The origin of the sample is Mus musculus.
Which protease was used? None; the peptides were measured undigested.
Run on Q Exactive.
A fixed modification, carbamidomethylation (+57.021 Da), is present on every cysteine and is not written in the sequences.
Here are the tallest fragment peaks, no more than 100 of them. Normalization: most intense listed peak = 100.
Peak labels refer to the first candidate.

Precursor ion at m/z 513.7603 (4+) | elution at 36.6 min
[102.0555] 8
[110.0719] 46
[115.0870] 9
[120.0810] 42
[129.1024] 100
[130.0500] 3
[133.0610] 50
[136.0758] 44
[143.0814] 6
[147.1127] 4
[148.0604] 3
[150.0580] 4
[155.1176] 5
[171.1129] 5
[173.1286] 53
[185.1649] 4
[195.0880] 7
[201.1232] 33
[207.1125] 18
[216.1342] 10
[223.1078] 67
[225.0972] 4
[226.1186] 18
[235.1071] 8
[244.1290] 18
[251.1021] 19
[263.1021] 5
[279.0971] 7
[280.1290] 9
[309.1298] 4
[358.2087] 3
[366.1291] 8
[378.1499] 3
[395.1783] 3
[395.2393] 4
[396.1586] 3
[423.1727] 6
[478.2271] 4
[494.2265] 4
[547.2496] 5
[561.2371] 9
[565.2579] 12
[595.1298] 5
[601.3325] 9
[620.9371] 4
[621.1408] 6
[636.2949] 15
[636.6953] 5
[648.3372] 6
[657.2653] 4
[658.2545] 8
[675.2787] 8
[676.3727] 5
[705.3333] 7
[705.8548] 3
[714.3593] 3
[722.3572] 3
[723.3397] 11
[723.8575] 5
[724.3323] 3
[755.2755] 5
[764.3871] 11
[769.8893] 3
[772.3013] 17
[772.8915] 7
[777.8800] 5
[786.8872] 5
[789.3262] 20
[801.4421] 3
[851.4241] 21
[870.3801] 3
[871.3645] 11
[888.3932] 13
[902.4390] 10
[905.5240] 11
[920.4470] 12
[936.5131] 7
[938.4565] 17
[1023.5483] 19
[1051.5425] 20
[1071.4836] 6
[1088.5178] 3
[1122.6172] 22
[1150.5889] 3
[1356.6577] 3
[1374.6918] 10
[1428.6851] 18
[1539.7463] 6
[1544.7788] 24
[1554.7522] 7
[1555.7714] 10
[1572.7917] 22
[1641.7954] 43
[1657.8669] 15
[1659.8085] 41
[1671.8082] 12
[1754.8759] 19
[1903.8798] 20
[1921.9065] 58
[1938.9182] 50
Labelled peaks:
| m/z | ion |
|---|---|
| 133.0610 | y1 |
| 280.1290 | y2 |
| 561.2371 | y5 |
| 675.2787 | y6 |
| 789.3262 | y7 |
| 888.3932 | y8 |
| 1088.5178 | y10 |
| 1374.6918 | y13 |
| 1938.9182 | y18 |
| 201.1232 | b2 |
| 1051.5425 | b10 |
| 263.1021 | y2-NH3 |
| 657.2653 | y6-H2O |
| 658.2545 | y6-NH3 |
| 772.3013 | y7-NH3 |
| 870.3801 | y8-H2O |
| 871.3645 | y8-NH3 |
| 1071.4836 | y10-NH3 |
| 1356.6577 | y13-H2O |
| 1428.6851 | y14-NH3 |
| 714.3593 | y14-H2O^2 |
| 1555.7714 | y15-H2O |
| 1671.8082 | y16-NH3 |
| 1921.9065 | y18-NH3 |
| 1754.8759 | b17-H2O |
| 173.1286 | a2 |
| 1023.5483 | a10 |
| 115.0870 | int AA-CO |
| 143.0814 | int AA |
| 195.0880 | int GH |
| 207.1125 | int SF-CO |
| 216.1342 | int SK |
| 223.1078 | int SY-CO |
| 225.0972 | int HS |
| 235.1071 | int SF |
| 244.1290 | int DK |
| 251.1021 | int SY |
| 279.0971 | int YD |
| 309.1298 | int NGH |
| 358.2087 | int KAAS |
| 366.1291 | int SYD |
| 423.1727 | int NNGH |
| 478.2271 | int YDKA |
| 494.2265 | int SYDK |
| 110.0719 | immonium H |
| 120.0810 | immonium F |
| 136.0758 | immonium Y |
Possible identities: {"ISYDKAASKSIVNNGHSFN": "near certain"}
PTMs: none
Calculated mass: 2051.0072 Da
Precursor mass error: +2.4 ppm
Bonds covered: 11 of 18
Measured neutral mass: 2051.012 Da